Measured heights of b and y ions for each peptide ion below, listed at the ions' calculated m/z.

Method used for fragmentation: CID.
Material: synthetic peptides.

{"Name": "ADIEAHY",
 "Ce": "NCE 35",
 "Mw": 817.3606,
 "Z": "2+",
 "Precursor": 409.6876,
 "peakList": {"182.081": [10, "y1"],"187.071": [34, "b2"],"300.155": [17, "b3"],"316.656": [53, "y5^2"],"319.140": [8, "y2"],"374.169": [3, "y6^2"],"390.177": [42, "y3"],"429.198": [10, "b4"],"500.235": [2, "b5"],"519.220": [73, "y4"],"632.304": [100, "y5"],"637.294": [8, "b6"],"747.331": [8, "y6"]}}

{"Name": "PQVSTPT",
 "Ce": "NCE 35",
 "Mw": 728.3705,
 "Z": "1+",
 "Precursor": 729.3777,
 "peakList": {"217.118": [2, "y2"],"226.119": [20, "b2"],"318.166": [2, "y3"],"325.187": [49, "b3"],"412.219": [9, "b4"],"504.266": [6, "y5"],"513.267": [100, "b5"],"610.320": [8, "b6"]}}

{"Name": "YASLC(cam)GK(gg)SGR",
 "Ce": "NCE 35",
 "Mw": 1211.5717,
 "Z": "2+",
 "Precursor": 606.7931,
 "peakList": {"175.119": [2, "y1"],"232.140": [5, "y2"],"235.108": [12, "b2"],"319.172": [23, "y3"],"322.140": [15, "b3"],"389.685": [30, "y6^2"],"435.224": [4, "b4"],"446.227": [10, "y7^2"],"489.743": [100, "y8^2"],"491.227": [3, "b8^2"],"525.261": [17, "y9^2"],"561.310": [10, "y4"],"595.254": [8, "b5"],"618.332": [55, "y5"],"652.276": [1, "b6"],"778.362": [79, "y6"],"891.447": [19, "y7"],"894.414": [13, "b7"],"978.479": [29, "y8"],"981.446": [5, "b8"],"1038.467": [3, "b9"],"1049.516": [1, "y9"]}}